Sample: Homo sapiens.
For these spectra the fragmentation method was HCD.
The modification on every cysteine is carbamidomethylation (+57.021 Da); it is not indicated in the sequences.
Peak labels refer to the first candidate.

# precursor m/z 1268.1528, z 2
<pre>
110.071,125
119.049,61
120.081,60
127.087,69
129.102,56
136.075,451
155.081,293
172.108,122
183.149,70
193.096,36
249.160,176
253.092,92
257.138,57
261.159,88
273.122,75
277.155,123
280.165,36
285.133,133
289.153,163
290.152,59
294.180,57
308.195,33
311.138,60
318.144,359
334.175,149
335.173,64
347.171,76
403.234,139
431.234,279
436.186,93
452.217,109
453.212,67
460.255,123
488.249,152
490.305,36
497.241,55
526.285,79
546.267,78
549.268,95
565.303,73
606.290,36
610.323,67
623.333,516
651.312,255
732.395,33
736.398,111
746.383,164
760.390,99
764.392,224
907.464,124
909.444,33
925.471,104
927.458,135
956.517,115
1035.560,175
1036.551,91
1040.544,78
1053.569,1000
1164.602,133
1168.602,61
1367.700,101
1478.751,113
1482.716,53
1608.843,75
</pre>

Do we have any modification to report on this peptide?
Modifications to report: none.

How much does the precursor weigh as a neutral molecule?
2534.291 Da. Working: subtract the proton mass 1.00728 from the m/z, then multiply by 2.

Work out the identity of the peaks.
294.180 y2 +FK, 546.267 y4 +DH, 746.383 y6 +SL, 956.517 y8 +PL, 1053.569 y9 +P, 1367.700 y11 +WQ, 1608.843 y13 +LQ, 155.081 b2 +PG, 318.144 b3 +Y, 431.234 b4 +L, 488.249 b5 +G, 651.312 b6 +Y, 764.392 b7 +L, 927.458 b8 +Y, 1040.544 b9 +L, 1168.602 b10 +Q, 1482.716 b12 +WQ, 129.102 y1-H2O, 277.155 y2-NH3, 1035.560 y9-H2O, 1036.551 y9-NH3, 1164.602 y10-NH3, 1478.751 y12-NH3, 909.444 b8-H2O, 127.087 a2, 290.152 a3, 403.234 a4, 460.255 a5, 736.398 a7, 253.092 internal DH, 257.138 internal HF-CO, 285.133 internal HF, 308.195 internal PPL, 334.175 internal GYL, 497.241 internal YLGY, 526.285 internal PLSLD, 110.071 imm. H, 120.081 imm. F, 136.075 imm. Y

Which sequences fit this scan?
PGYLGYLYLQWQPPLSLDHFK - very high

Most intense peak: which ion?
Ion y9 is the peak at m/z 1053.569: the last 9 residues (PPLSLDHFK), charge 1+.

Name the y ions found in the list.
y2, y4, y6, y8, y9, y11 and y13.